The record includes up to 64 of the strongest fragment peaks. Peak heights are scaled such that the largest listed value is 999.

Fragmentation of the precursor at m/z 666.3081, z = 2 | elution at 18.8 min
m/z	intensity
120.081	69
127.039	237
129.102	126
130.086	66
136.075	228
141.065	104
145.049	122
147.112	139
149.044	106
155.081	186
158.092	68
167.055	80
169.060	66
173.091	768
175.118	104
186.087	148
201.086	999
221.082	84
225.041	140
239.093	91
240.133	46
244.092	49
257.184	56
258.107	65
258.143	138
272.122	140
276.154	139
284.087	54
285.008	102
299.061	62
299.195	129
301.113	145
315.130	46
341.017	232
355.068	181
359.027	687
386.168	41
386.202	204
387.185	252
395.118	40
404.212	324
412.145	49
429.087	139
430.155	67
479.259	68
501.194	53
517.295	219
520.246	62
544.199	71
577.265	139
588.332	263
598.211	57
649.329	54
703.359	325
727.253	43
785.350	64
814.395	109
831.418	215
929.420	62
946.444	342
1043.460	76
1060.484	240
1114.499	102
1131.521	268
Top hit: AEANDQDAIQEK
Match confidence: 0.99
Mods: none
Chemical formula: C53H86N16O24
Calculated monoisotopic mass: 1330.6001 Da
Share of listed intensity explained: 61%
Cleavages seen: 10 of 11
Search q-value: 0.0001
Source protein: Myotilin (Myot, Q9JIF9)
Neutral mass: 1330.602 Da
Fragment annotation:
* 129.102 = y1-18
* 130.086 = y1-17
* 147.112 = y1
* 158.092 = internal AN-28
* 173.091 = a2
* 186.087 = internal AN
* 201.086 = b2
* 244.092 = internal DQ
* 258.107 = internal QE
* 258.143 = y2-18
* 272.122 = b3
* 276.154 = y2
* 301.113 = internal AND
* 315.130 = internal EAN
* 386.168 = b4
* 386.202 = y3-18
* 387.185 = y3-17
* 404.212 = y3
* 430.155 = internal EAND
* 501.194 = b5
* 517.295 = y4
* 588.332 = y5
* 703.359 = y6
* 727.253 = b7-17
* 814.395 = y7-17
* 831.418 = y7
* 929.420 = y8-17
* 946.444 = y8
* 1043.460 = y9-17
* 1060.484 = y9
* 1114.499 = y10-17
* 1131.521 = y10

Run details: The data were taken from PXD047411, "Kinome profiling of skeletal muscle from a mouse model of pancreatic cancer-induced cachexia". Species of origin: Mus musculus. Conditions of this sample: strain: C57BL/6J; material: quadriceps muscle; extract: multiplexed kinase inhibitor bead enrichment. Cleavage enzyme: trypsin. Fragmentation was carried out by HCD, with Q Exactive HF as the instrument.